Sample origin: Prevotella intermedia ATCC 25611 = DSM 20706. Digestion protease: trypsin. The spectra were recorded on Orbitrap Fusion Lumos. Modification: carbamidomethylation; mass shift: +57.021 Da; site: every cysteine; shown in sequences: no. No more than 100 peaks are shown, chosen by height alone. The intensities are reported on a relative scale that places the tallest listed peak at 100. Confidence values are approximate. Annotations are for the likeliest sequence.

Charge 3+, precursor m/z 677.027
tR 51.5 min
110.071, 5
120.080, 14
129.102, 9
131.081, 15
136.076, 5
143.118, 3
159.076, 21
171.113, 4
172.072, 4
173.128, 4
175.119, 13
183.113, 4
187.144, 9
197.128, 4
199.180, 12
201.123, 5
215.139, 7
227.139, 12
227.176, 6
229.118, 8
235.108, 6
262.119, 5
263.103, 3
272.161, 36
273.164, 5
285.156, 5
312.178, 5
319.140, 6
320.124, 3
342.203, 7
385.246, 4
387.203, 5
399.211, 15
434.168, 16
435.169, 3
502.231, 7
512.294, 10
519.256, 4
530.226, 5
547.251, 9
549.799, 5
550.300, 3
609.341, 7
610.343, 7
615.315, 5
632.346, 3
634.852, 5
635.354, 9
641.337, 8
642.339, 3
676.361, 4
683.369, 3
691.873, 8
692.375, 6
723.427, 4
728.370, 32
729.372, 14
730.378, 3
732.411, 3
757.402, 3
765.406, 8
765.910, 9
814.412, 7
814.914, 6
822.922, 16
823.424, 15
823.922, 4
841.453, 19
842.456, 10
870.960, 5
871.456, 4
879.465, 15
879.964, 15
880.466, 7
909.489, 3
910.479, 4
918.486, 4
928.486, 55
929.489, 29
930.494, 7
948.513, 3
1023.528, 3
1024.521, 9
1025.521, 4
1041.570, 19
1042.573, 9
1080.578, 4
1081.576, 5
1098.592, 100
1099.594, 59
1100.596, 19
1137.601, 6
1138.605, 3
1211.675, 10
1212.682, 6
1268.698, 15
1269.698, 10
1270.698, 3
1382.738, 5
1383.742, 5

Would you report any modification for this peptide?
None to report.

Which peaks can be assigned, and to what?
y1 at 175.12; y2 at 312.18; y3 at 399.21; y4 at 512.29; y5 at 641.34; y6 at 728.37; y7 at 841.45; y8 at 928.49; y9 at 1041.57; y10 at 1098.59; y10^2 at 549.80; y11 at 1211.68; y12 at 1268.70; y12^2 at 634.85; y13 at 1382.74; y13^2 at 691.87; y14^2 at 765.41; y15^2 at 822.92; y16^2 at 879.47; b2 at 159.08; b3 at 272.16; b4 at 385.25; y8-H2O at 910.48; y10-H2O at 1080.58; y15-NH3^2 at 814.41; a2 at 131.08; GI-CO internal at 143.12; GI internal at 171.11; NG internal at 172.07; LS-CO internal at 173.13; LS-H2O internal at 183.11; IL-CO internal at 199.18; LS internal at 201.12; IL internal at 227.18; LD internal at 229.12; DF-CO internal at 235.11; FN internal at 262.12; DF internal at 263.10; NGI internal at 285.16; FNG internal at 319.14; ILD internal at 342.20; DFNG internal at 434.17; imm(H) at 110.07; imm(F) at 120.08; b3 M+1 at 273.16; DFNG internal M+1 at 435.17; y10^2 M+1 at 550.30; y5 M+1 at 642.34; y13^2 M+1 at 692.38; y6 M+1 at 729.37; y6 M+2 at 730.38; y14^2 M+1 at 765.91; y15-NH3^2 M+1 at 814.91; y15^2 M+1 at 823.42; y15^2 M+2 at 823.92; y7 M+1 at 842.46; y16^2 M+1 at 879.96; y16^2 M+2 at 880.47; y8 M+1 at 929.49; y8 M+2 at 930.49; y9 M+1 at 1042.57; y10-H2O M+1 at 1081.58; y10 M+1 at 1099.59; y10 M+2 at 1100.60; y11 M+1 at 1212.68; y12 M+1 at 1269.70; y12 M+2 at 1270.70; y13 M+1 at 1383.74

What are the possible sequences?
SAILDFNGIGLSLSEISHR [high]

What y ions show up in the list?
y1, y2, y3, y4, y5, y6, y7, y8, y9, y10, y11, y12, y13, y14, y15 and y16.

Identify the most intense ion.
The peak at m/z 1098.592 is y10: the last 10 residues (GLSLSEISHR), charge 1+.

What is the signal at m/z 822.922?
m/z 822.922, ion y15^2, the last 15 residues (DFNGIGLSLSEISHR), charge 2+.

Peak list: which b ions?
b2, b3 and b4.